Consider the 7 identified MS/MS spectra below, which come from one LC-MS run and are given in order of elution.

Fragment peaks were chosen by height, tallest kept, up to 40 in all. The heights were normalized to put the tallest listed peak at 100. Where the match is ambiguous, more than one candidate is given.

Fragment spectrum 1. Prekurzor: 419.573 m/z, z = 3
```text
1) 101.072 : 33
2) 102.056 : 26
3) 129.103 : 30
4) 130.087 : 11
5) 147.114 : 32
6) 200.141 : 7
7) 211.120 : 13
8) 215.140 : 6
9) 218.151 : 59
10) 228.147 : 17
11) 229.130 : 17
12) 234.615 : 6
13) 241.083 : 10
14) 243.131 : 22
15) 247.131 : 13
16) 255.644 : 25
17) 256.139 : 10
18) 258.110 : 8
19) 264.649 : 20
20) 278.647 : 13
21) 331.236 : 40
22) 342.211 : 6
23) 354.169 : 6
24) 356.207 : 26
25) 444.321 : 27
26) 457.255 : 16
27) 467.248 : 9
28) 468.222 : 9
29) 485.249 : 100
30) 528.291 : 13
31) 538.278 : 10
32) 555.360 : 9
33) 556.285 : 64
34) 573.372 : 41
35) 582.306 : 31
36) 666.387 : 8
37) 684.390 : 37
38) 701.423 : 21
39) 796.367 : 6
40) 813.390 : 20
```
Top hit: ARQEAQEIIAK
Confidence in the match: very high
Theoretical neutral mass: 1255.6884 Da | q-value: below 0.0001 | Source protein: ATP synthase subunit b (atpF, A0A8S0X330)
Fragment assignments:
```text
1) 101.072 : 33 imm. Q
2) 102.056 : 26 imm. E
3) 129.103 : 30 y1-H2O
4) 130.087 : 11 y1-NH3
5) 147.114 : 32 y1
6) 200.141 : 7 y2-H2O
7) 211.120 : 13 b2-NH3
8) 215.140 : 6 n/a
9) 218.151 : 59 y2
10) 228.147 : 17 b2
11) 229.130 : 17 n/a
12) 234.615 : 6 b4-NH3(2+)
13) 241.083 : 10 n/a
14) 243.131 : 22 b4(2+)
15) 247.131 : 13 n/a
16) 255.644 : 25 n/a
17) 256.139 : 10 n/a
18) 258.110 : 8 int. QE
19) 264.649 : 20 n/a
20) 278.647 : 13 b5(2+)
21) 331.236 : 40 y3
22) 342.211 : 6 y6-H2O(2+)
23) 354.169 : 6 n/a
24) 356.207 : 26 b3
25) 444.321 : 27 y4
26) 457.255 : 16 a4
27) 467.248 : 9 n/a
28) 468.222 : 9 b4-NH3
29) 485.249 : 100 b4
30) 528.291 : 13 a5
31) 538.278 : 10 b5-H2O
32) 555.360 : 9 n/a
33) 556.285 : 64 b5
34) 573.372 : 41 n/a
35) 582.306 : 31 n/a
36) 666.387 : 8 n/a
37) 684.390 : 37 y6-NH3
38) 701.423 : 21 y6
39) 796.367 : 6 b7-NH3
40) 813.390 : 20 b7
```

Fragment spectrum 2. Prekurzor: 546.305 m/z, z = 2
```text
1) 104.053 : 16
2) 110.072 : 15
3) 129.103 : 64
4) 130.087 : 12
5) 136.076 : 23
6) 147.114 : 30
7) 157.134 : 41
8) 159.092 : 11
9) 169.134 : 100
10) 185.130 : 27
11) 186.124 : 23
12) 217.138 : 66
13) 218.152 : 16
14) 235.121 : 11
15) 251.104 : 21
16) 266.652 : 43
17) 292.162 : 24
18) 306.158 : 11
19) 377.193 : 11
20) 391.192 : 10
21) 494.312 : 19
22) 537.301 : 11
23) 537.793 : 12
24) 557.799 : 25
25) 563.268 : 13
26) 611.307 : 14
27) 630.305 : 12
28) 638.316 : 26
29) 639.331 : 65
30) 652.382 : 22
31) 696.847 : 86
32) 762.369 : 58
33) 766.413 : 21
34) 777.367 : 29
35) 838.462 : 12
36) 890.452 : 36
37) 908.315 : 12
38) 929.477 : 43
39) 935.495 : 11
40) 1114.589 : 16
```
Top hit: AILFDRNSR
Confidence in the match: high
Theoretical neutral mass: 1090.5883 Da | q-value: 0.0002 | Source protein: Glycerol kinase (glpK, A0A8S0WKX7)
Fragment assignments:
```text
1) 104.053 : 16 n/a
2) 110.072 : 15 n/a
3) 129.103 : 64 n/a
4) 130.087 : 12 n/a
5) 136.076 : 23 n/a
6) 147.114 : 30 n/a
7) 157.134 : 41 a2
8) 159.092 : 11 n/a
9) 169.134 : 100 n/a
10) 185.130 : 27 b2
11) 186.124 : 23 n/a
12) 217.138 : 66 n/a
13) 218.152 : 16 n/a
14) 235.121 : 11 n/a
15) 251.104 : 21 n/a
16) 266.652 : 43 y4(2+)
17) 292.162 : 24 n/a
18) 306.158 : 11 n/a
19) 377.193 : 11 n/a
20) 391.192 : 10 n/a
21) 494.312 : 19 n/a
22) 537.301 : 11 precursor-H2O(2+)
23) 537.793 : 12 precursor-NH3(2+)
24) 557.799 : 25 n/a
25) 563.268 : 13 n/a
26) 611.307 : 14 n/a
27) 630.305 : 12 y5-NH3
28) 638.316 : 26 n/a
29) 639.331 : 65 n/a
30) 652.382 : 22 n/a
31) 696.847 : 86 n/a
32) 762.369 : 58 n/a
33) 766.413 : 21 n/a
34) 777.367 : 29 y6-NH3
35) 838.462 : 12 n/a
36) 890.452 : 36 y7-NH3
37) 908.315 : 12 n/a
38) 929.477 : 43 n/a
39) 935.495 : 11 n/a
40) 1114.589 : 16 n/a
```
Likely co-fragmented peptide: LMDYGKYKYEQAK (3+, m/z 546.28): 147.114 [y1], 218.152 [y2], 638.316 [y5], 766.413 [y6], 929.477 [y7], 1114.589 [y9]

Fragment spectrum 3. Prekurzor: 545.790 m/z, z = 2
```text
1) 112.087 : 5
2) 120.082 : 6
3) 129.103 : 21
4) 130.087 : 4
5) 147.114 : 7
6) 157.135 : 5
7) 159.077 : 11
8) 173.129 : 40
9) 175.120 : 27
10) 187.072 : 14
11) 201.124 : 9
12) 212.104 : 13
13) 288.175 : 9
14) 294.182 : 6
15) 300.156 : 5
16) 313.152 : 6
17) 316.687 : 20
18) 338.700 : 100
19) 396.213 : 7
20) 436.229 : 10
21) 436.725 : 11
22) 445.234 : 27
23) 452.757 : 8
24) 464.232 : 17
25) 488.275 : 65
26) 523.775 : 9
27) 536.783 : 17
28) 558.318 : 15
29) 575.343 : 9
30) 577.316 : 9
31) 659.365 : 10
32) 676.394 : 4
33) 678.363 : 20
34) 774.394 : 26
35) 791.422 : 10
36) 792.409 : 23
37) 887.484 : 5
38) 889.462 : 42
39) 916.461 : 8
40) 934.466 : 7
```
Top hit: DAIDTPFRR
Confidence in the match: very high
Theoretical neutral mass: 1089.5567 Da | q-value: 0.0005 | Source protein: GTPase Der (der, A0A8S0W3V3)
Fragment assignments:
```text
1) 112.087 : 5 imm. R-NH3
2) 120.082 : 6 imm. F
3) 129.103 : 21 n/a
4) 130.087 : 4 n/a
5) 147.114 : 7 n/a
6) 157.135 : 5 n/a
7) 159.077 : 11 a2
8) 173.129 : 40 n/a
9) 175.120 : 27 y1
10) 187.072 : 14 b2
11) 201.124 : 9 n/a
12) 212.104 : 13 n/a
13) 288.175 : 9 y4(2+)
14) 294.182 : 6 n/a
15) 300.156 : 5 b3
16) 313.152 : 6 n/a
17) 316.687 : 20 n/a
18) 338.700 : 100 y5(2+)
19) 396.213 : 7 y6(2+)
20) 436.229 : 10 n/a
21) 436.725 : 11 n/a
22) 445.234 : 27 n/a
23) 452.757 : 8 y7(2+)
24) 464.232 : 17 n/a
25) 488.275 : 65 y8(2+)
26) 523.775 : 9 n/a
27) 536.783 : 17 precursor-H2O(2+)
28) 558.318 : 15 y4-NH3
29) 575.343 : 9 y4
30) 577.316 : 9 n/a
31) 659.365 : 10 y5-NH3
32) 676.394 : 4 y5
33) 678.363 : 20 n/a
34) 774.394 : 26 y6-NH3
35) 791.422 : 10 y6
36) 792.409 : 23 n/a
37) 887.484 : 5 y7-NH3
38) 889.462 : 42 n/a
39) 916.461 : 8 b8
40) 934.466 : 7 n/a
```
Likely co-fragmented peptide: TVPNTLSMAR (2+, m/z 545.29): 201.124 [b2], 464.232 [y4], 577.316 [y5], 678.363 [y6], 792.409 [y7], 889.462 [y8]

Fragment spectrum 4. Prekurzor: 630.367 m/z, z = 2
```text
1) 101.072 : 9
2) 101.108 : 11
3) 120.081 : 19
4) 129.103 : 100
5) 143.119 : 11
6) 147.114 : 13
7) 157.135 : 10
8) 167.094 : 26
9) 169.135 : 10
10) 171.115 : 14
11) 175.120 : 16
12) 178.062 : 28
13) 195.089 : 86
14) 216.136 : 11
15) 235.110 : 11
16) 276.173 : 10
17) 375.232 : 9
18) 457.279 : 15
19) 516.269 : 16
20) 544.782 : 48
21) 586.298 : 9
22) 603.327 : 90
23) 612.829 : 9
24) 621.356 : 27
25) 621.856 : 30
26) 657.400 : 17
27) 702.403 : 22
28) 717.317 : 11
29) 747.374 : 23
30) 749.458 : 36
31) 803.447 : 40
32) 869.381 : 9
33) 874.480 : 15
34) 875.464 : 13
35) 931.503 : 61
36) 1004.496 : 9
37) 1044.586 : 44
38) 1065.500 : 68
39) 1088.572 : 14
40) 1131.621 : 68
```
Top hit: KSLGATVPFPSR
Confidence in the match: very high
Theoretical neutral mass: 1258.7034 Da | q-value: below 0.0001 | Source protein: 3-hydroxyacyl-CoA dehydrogenase type-2 (DEACI_1945, A0A8S0WY48)
Fragment assignments:
```text
1) 101.072 : 9 n/a
2) 101.108 : 11 a1
3) 120.081 : 19 imm. F
4) 129.103 : 100 n/a
5) 143.119 : 11 int. LG-CO
6) 147.114 : 13 n/a
7) 157.135 : 10 n/a
8) 167.094 : 26 n/a
9) 169.135 : 10 n/a
10) 171.115 : 14 int. LG
11) 175.120 : 16 y1
12) 178.062 : 28 n/a
13) 195.089 : 86 n/a
14) 216.136 : 11 b2
15) 235.110 : 11 n/a
16) 276.173 : 10 n/a
17) 375.232 : 9 n/a
18) 457.279 : 15 b5
19) 516.269 : 16 n/a
20) 544.782 : 48 n/a
21) 586.298 : 9 y5-NH3
22) 603.327 : 90 y5
23) 612.829 : 9 n/a
24) 621.356 : 27 precursor-H2O(2+)
25) 621.856 : 30 precursor-NH3(2+)
26) 657.400 : 17 b7
27) 702.403 : 22 y6
28) 717.317 : 11 n/a
29) 747.374 : 23 n/a
30) 749.458 : 36 n/a
31) 803.447 : 40 y7
32) 869.381 : 9 n/a
33) 874.480 : 15 y8
34) 875.464 : 13 n/a
35) 931.503 : 61 y9
36) 1004.496 : 9 n/a
37) 1044.586 : 44 y10
38) 1065.500 : 68 n/a
39) 1088.572 : 14 n/a
40) 1131.621 : 68 y11
```

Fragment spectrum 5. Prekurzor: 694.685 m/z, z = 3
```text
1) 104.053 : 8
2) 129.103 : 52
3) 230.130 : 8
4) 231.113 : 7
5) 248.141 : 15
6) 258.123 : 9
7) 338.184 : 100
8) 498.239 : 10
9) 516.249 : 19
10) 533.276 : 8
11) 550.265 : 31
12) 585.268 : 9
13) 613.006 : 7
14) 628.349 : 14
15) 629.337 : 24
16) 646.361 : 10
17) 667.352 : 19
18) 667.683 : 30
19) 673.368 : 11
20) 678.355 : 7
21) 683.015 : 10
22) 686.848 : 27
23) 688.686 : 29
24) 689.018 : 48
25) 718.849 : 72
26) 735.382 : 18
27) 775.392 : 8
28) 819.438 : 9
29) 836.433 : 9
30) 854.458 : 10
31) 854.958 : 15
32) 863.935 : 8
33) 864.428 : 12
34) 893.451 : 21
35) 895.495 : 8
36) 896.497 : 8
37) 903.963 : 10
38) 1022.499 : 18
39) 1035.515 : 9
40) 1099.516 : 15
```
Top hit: QFKEIPGIM[Oxidation]EGTGKPDYR
Confidence in the match: very high
Theoretical neutral mass: 2081.0252 Da | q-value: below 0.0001 | Source protein: Putative K(+)-stimulated pyrophosphate-energized sodium pump (hppA, A0A8S0VVN1)
Fragment assignments:
```text
1) 104.053 : 8 imm. M
2) 129.103 : 52 n/a
3) 230.130 : 8 n/a
4) 231.113 : 7 n/a
5) 248.141 : 15 a2
6) 258.123 : 9 b2-H2O
7) 338.184 : 100 y2
8) 498.239 : 10 n/a
9) 516.249 : 19 b4-NH3
10) 533.276 : 8 b4
11) 550.265 : 31 y4
12) 585.268 : 9 y10(2+)
13) 613.006 : 7 n/a
14) 628.349 : 14 b5-H2O
15) 629.337 : 24 b5-NH3
16) 646.361 : 10 b5
17) 667.352 : 19 n/a
18) 667.683 : 30 n/a
19) 673.368 : 11 n/a
20) 678.355 : 7 y5
21) 683.015 : 10 n/a
22) 686.848 : 27 y13-CH4SO(2+)
23) 688.686 : 29 precursor-H2O(3+)
24) 689.018 : 48 precursor-H2O(3+) M+1
25) 718.849 : 72 y13(2+)
26) 735.382 : 18 y6
27) 775.392 : 8 y14(2+)
28) 819.438 : 9 n/a
29) 836.433 : 9 y7
30) 854.458 : 10 n/a
31) 854.958 : 15 n/a
32) 863.935 : 8 b16-H2O(2+)
33) 864.428 : 12 b16-NH3(2+)
34) 893.451 : 21 y8
35) 895.495 : 8 n/a
36) 896.497 : 8 b8-NH3
37) 903.963 : 10 y16(2+)
38) 1022.499 : 18 y9
39) 1035.515 : 9 n/a
40) 1099.516 : 15 n/a
```

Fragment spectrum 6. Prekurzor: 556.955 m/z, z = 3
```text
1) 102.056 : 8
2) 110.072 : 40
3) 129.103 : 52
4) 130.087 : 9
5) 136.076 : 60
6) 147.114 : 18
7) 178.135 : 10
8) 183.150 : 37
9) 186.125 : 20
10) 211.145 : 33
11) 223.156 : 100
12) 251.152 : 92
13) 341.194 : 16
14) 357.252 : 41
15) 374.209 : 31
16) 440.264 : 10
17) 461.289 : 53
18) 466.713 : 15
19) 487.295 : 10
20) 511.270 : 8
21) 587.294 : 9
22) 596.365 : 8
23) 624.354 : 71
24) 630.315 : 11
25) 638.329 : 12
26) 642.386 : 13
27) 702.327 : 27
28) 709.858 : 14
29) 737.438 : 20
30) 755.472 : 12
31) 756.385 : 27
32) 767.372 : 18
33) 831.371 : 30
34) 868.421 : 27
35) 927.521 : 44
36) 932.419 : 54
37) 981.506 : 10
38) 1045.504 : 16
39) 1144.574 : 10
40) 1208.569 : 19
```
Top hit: HIPIYLTEDM[Oxidation]VGHK
Confidence in the match: very high
Theoretical neutral mass: 1667.8341 Da | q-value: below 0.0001 | Source protein: Small ribosomal subunit protein uS19 (rpsS, A0A8S0Y1Z7)
Fragment assignments:
```text
1) 102.056 : 8 imm. E
2) 110.072 : 40 imm. H
3) 129.103 : 52 y1-H2O
4) 130.087 : 9 y1-NH3
5) 136.076 : 60 imm. Y
6) 147.114 : 18 y1
7) 178.135 : 10 n/a
8) 183.150 : 37 int. IP-CO
9) 186.125 : 20 n/a
10) 211.145 : 33 int. IP
11) 223.156 : 100 a2
12) 251.152 : 92 b2
13) 341.194 : 16 y3
14) 357.252 : 41 n/a
15) 374.209 : 31 int. PIY
16) 440.264 : 10 y4
17) 461.289 : 53 b4
18) 466.713 : 15 y8(2+)
19) 487.295 : 10 int. IPIY
20) 511.270 : 8 y13(3+)
21) 587.294 : 9 y5
22) 596.365 : 8 n/a
23) 624.354 : 71 b5
24) 630.315 : 11 n/a
25) 638.329 : 12 y6-CH4SO
26) 642.386 : 13 n/a
27) 702.327 : 27 y6
28) 709.858 : 14 y12(2+)
29) 737.438 : 20 b6
30) 755.472 : 12 n/a
31) 756.385 : 27 n/a
32) 767.372 : 18 y7-CH4SO
33) 831.371 : 30 y7
34) 868.421 : 27 y8-CH4SO
35) 927.521 : 44 n/a
36) 932.419 : 54 y8
37) 981.506 : 10 y9-CH4SO
38) 1045.504 : 16 y9
39) 1144.574 : 10 y10-CH4SO
40) 1208.569 : 19 y10
```
Likely co-fragmented peptide: GKGDLGLDPLK (2+, m/z 556.82): 186.125 [b2], 357.252 [y3], 642.386 [y6], 755.472 [y7], 927.521 [y9]

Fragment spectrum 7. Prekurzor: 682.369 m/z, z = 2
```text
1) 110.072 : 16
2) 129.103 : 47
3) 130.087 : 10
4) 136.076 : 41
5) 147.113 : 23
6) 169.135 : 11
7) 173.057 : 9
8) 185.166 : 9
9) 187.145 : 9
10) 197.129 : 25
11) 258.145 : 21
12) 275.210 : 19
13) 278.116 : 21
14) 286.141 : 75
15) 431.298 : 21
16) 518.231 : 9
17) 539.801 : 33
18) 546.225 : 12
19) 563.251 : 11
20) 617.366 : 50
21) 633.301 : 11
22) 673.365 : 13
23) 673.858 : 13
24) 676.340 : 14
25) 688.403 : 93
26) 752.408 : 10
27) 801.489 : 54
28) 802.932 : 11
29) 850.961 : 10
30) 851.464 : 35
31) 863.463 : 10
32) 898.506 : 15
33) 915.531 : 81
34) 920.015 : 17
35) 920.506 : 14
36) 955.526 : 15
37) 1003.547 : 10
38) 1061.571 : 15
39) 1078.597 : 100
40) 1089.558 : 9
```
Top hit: DGIYNLAGEGVKK
Confidence in the match: very high
Theoretical neutral mass: 1362.7143 Da | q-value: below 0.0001 | Source protein: Enolase (eno, A0A8S0W6A8)
Fragment assignments:
```text
1) 110.072 : 16 n/a
2) 129.103 : 47 y1-H2O
3) 130.087 : 10 y1-NH3
4) 136.076 : 41 imm. Y
5) 147.113 : 23 y1
6) 169.135 : 11 n/a
7) 173.057 : 9 b2
8) 185.166 : 9 n/a
9) 187.145 : 9 n/a
10) 197.129 : 25 n/a
11) 258.145 : 21 a3
12) 275.210 : 19 y2
13) 278.116 : 21 int. YN
14) 286.141 : 75 b3
15) 431.298 : 21 y4
16) 518.231 : 9 n/a
17) 539.801 : 33 y10(2+)
18) 546.225 : 12 b5-NH3
19) 563.251 : 11 b5
20) 617.366 : 50 y6
21) 633.301 : 11 n/a
22) 673.365 : 13 precursor-H2O(2+)
23) 673.858 : 13 precursor-NH3(2+)
24) 676.340 : 14 b6
25) 688.403 : 93 y7
26) 752.408 : 10 n/a
27) 801.489 : 54 y8
28) 802.932 : 11 n/a
29) 850.961 : 10 n/a
30) 851.464 : 35 n/a
31) 863.463 : 10 n/a
32) 898.506 : 15 y9-NH3
33) 915.531 : 81 y9
34) 920.015 : 17 n/a
35) 920.506 : 14 n/a
36) 955.526 : 15 n/a
37) 1003.547 : 10 n/a
38) 1061.571 : 15 y10-NH3
39) 1078.597 : 100 y10
40) 1089.558 : 9 n/a
```

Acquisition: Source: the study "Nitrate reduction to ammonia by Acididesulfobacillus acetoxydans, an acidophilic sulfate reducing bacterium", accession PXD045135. The sample is from Acididesulfobacillus acetoxydans. Experimental condition: strain: DSM 29876; material: cells; medium: anoxic basal medium with glycerol and yeast extract; time: mid-exponential phase; treatment: sulfate as electron acceptor (20 mM sulfate). Proteolysis: trypsin. Spectra from Orbitrap Exploris 480, fragmentation method HCD.